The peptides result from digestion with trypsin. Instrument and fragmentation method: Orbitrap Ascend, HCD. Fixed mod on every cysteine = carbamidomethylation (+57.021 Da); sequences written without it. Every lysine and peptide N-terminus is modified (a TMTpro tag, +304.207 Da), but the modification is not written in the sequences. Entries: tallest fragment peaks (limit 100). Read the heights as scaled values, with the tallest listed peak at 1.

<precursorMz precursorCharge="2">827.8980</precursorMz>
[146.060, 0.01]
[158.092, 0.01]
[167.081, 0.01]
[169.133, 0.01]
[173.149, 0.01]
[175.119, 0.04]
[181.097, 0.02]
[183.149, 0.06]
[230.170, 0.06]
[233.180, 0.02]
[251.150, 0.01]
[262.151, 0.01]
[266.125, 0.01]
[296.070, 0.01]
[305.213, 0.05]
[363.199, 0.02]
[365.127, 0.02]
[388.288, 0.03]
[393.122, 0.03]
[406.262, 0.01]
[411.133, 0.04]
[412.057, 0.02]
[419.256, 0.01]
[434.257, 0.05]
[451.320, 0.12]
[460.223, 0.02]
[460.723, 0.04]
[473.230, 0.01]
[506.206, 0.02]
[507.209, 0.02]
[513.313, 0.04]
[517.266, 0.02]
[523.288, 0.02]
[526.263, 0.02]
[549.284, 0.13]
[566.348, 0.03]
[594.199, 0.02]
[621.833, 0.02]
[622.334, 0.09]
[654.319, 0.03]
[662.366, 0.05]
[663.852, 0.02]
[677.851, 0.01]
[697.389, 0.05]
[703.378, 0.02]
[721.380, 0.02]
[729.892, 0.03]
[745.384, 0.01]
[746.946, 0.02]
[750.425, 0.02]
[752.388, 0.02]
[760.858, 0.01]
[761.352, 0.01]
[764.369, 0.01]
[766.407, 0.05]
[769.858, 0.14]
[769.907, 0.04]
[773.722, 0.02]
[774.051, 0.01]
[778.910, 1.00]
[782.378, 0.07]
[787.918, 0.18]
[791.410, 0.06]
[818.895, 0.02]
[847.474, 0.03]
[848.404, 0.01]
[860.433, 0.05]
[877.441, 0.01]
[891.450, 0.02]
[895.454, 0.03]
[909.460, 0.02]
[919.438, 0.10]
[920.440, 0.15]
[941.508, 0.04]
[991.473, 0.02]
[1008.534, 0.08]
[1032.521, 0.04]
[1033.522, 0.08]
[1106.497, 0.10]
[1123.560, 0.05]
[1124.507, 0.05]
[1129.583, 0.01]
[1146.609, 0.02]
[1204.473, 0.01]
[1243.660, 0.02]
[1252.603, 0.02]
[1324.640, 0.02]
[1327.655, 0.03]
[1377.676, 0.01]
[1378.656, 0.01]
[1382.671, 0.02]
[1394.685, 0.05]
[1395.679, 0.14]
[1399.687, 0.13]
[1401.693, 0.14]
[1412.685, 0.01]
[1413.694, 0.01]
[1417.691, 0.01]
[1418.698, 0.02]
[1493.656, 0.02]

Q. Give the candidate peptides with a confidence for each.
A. EDLES(+79.97)MDK, probability 0.99

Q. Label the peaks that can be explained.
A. 305.213 (cleaved tag), 406.262 (a1), 434.257 (b1), 451.320 (y1), 549.284 (b2), 566.348 (y2), 662.366 (b3), 697.389 (y3), 766.407 (y4-H3PO4), 778.910 (parent-H3PO4++), 791.410 (b4), 818.895 (parent-H2O++), 860.433 (b5-H3PO4), 895.454 (y5-H3PO4), 991.473 (b6-H3PO4), 1008.534 (y6-H3PO4), 1106.497 (y6), 1123.560 (y7-H3PO4), 1204.473 (b7)